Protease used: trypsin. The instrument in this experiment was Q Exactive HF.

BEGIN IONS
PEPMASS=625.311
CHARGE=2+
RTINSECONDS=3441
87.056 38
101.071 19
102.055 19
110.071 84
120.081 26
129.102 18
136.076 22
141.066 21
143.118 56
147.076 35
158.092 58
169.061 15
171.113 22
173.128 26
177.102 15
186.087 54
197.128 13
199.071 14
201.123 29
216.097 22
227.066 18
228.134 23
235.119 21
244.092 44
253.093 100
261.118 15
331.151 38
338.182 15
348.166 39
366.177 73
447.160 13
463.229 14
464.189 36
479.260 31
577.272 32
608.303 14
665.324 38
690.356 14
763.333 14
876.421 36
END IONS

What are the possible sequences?
NPHDIIEGINAG
Reliability: almost certain
Next best: none found

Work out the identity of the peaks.
147.076 y2 +AG; 261.118 y3 +N; 464.189 b4; 577.272 b5 +I; 690.356 b6 +I; 876.421 b8 +EG; 244.092 y3-NH3; 331.151 b3-H2O; 447.160 b4-NH3; 87.056 a1; 366.177 int HDI; 463.229 int PHDI; 479.260 int HDII; 102.055 imm. E; 110.071 imm. H